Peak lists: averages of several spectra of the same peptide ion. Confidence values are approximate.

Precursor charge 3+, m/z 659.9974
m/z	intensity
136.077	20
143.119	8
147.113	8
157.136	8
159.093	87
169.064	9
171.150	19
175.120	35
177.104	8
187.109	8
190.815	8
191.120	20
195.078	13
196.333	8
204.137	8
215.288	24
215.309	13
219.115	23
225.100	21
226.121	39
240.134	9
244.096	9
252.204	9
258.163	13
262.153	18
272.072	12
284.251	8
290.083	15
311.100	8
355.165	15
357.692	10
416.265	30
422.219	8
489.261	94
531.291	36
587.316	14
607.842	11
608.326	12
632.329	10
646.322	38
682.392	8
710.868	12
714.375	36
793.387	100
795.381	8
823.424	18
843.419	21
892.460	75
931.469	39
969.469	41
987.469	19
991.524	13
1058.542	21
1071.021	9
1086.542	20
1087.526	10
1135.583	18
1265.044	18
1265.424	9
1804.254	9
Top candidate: RFANPQEGSVVFDDQIR (prob. 0.99)
Mods: none; Calculated monoisotopic mass: 1976.9704 Da; Matched intensity: 57%; Bonds covered: 10 of 16; Protein match: Glutamate--tRNA ligase (gltX, P04805); Protein's organism: Escherichia coli
Marked peaks:
136.077	20	none
143.119	8	none
147.113	8	none
157.136	8	none
159.093	87	none
169.064	9	none
171.150	19	none
175.120	35	y1+
177.104	8	none
187.109	8	int. SV
190.815	8	none
191.120	20	int. FA-CO
195.078	13	none
196.333	8	none
204.137	8	none
215.288	24	none
215.309	13	none
219.115	23	int. FA
225.100	21	none
226.121	39	int. PQ
240.134	9	none
244.096	9	int. DQ
252.204	9	none
258.163	13	none
262.153	18	none
272.072	12	none
284.251	8	none
290.083	15	none
311.100	8	none
355.165	15	int. PQE
357.692	10	b6++
416.265	30	y3+
422.219	8	none
489.261	94	b4+
531.291	36	y4+
587.316	14	none
607.842	11	none
608.326	12	none
632.329	10	none
646.322	38	y5+
682.392	8	none
710.868	12	none
714.375	36	b6+
793.387	100	y6+
795.381	8	none
823.424	18	none
843.419	21	b7+
892.460	75	y7+
931.469	39	none
969.469	41	b9-H2O+
987.469	19	b9+
991.524	13	y8+
1058.542	21	a10+
1071.021	9	none
1086.542	20	b10+
1087.526	10	none
1135.583	18	y10+
1265.044	18	none
1265.424	9	none
1804.254	9	none

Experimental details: Organism of origin: Escherichia coli. Method used for fragmentation: HCD.